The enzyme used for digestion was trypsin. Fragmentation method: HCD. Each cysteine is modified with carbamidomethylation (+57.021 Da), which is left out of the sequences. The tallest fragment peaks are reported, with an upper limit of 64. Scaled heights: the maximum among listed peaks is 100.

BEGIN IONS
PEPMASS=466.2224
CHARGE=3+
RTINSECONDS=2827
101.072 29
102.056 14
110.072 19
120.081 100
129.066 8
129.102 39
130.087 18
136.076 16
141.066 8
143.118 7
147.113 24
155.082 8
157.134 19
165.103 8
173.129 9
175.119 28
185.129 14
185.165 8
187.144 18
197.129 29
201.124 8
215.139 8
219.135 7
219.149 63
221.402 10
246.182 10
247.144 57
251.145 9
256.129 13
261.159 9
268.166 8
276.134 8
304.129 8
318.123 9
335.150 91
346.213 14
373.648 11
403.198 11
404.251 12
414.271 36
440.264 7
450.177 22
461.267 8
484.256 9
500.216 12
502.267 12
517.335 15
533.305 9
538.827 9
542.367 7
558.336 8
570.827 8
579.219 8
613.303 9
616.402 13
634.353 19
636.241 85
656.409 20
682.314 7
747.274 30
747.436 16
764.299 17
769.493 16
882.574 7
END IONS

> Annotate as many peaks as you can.
175.119 y1 | 335.150 y2 | 450.177 y3 | 579.219 y4 | 636.241 y5 | 764.299 y6 | 247.144 b2 | 346.213 b3 | 318.123 y2-17 | 747.274 y6-17 | 373.648 y6-18^2+ | 502.267 b5-18 | 219.149 a2 | 173.129 internal SL-28 | 201.124 internal SL | 101.072 imm. Q | 102.056 imm. E | 120.081 imm. F

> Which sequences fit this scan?
FVVSSLQGEDCR [confident]

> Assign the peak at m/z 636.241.
The peak at m/z 636.241 is the ion y5, which here means the last 5 residues (GEDCR), charge 1+.

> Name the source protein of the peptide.
COMM domain-containing protein 5 (COMMD5, Q9GZQ3), residues 54 to 65.

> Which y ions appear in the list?
y1, y2, y3, y4, y5 and y6.

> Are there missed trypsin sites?
It has none.